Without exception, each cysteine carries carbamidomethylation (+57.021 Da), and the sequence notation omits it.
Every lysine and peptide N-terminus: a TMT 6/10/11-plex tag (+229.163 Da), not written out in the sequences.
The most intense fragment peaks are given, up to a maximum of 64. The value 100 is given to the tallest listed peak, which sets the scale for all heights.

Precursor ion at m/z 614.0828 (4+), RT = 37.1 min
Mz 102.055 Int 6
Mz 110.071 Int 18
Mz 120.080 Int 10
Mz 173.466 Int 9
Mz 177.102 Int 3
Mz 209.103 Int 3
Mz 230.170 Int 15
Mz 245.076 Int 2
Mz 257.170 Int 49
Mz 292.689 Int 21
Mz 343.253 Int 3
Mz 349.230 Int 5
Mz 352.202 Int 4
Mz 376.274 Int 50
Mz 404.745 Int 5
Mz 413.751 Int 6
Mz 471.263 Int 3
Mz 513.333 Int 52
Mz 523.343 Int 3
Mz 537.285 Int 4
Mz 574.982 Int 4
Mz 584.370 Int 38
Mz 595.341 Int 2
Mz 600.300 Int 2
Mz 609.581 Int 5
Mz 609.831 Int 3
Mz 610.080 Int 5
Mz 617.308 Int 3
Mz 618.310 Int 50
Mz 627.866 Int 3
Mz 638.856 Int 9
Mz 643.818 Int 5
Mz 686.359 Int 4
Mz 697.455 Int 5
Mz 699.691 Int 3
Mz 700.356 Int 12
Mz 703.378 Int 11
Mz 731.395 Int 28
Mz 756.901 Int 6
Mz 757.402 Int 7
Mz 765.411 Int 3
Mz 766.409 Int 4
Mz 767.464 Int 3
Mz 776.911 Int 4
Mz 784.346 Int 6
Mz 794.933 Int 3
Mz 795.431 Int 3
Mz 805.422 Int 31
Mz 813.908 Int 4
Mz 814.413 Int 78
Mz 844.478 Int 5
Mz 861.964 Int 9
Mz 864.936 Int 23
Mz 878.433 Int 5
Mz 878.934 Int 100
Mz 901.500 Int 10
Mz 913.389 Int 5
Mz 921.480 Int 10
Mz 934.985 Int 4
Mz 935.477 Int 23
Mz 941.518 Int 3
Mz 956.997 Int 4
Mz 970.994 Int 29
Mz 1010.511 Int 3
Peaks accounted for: 102.06 immonium E; 110.07 immonium H; 120.08 immonium F; 209.10 int(AH); 230.17 intact tag; 245.08 int(DE); 257.17 y2++; 292.69 y3++; 343.25 b1; 349.23 y4++; 376.27 y1; 404.75 y5-H2O++; 413.75 y5++; 471.26 y6++; 513.33 y2; 537.29 y12+++; 574.98 y13+++; 584.37 y3; 600.30 b3-H2O; 609.58 parent-H2O++++; 609.83 parent-NH3++++; 610.08 parent-NH3++++ 13C; 618.31 b3; 627.87 y9++; 697.46 y4; 703.38 y10++; 731.40 b4; 776.91 y11++; 805.42 y12++; 844.48 b5; 861.96 y13++; 901.50 b6; 941.52 y6
Top candidate: ICDILGFESLIDEIAHK plus a sodium ion in place of a proton (+21.982 Da), site not determined
P(correct): 90%
Protein match: Catechol 1,2-dioxygenase-like protein (CTHT_0043420, G0S8U2) | Taxon: Chaetomium thermophilum | Measured neutral mass: 2452.302 Da

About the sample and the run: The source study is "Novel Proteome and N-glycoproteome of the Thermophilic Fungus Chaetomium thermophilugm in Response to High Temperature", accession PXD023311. Sample from Thermochaetoides thermophila. The sample: strain: CGMCC 3.17990; material: mycelium; medium: CCM medium; time: 3 days growth; temperature: 30, 50 and 55 °C mixed in one TMT set; fraction: 8. Peptides were generated by digestion with trypsin. Measured on Q Exactive Plus (HCD).